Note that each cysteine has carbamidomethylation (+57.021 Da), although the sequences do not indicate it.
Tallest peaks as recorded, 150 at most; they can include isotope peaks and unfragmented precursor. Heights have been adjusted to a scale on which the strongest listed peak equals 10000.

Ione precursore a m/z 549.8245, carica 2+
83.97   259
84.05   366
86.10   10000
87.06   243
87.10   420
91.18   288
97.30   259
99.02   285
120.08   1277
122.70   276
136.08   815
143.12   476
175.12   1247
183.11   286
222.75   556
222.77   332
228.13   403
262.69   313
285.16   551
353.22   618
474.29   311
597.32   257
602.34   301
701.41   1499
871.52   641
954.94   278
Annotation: y1 +R at 175.12, y3 +WI at 474.29, y4 +Q at 602.34, y5 +V at 701.41, y7 +GI at 871.52, b2 +IN at 228.13, b3 +G at 285.16, Q-NH3 immonium at 84.05, L/I immonium at 86.10, L/I immonium isotope at 87.10
Shortlist:
- INGIVQWIR (firm, 99%)
Chemical formula: C51H83N15O12
Mass error: -0.1 ppm
Matched intensity: 70%
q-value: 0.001
Protein match: non-specific serine/threonine protein kinase (SMACR_02237, A0A8S8ZFS3)
Position in protein: 769-777
Organism: Sordaria macrospora
Residues the ladder does not order: I1-N2, W7-I8

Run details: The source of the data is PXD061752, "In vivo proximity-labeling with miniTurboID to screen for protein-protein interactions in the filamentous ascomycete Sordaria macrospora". Organism of origin: Sordaria macrospora. Recorded for this sample: material: mycelium, biotin affinity-enriched proteins; medium: Biomalt maize medium. Digestion enzyme: trypsin. The instrument was Q Exactive HF. The software merged each recognised isotope cluster into one peak at charge 1.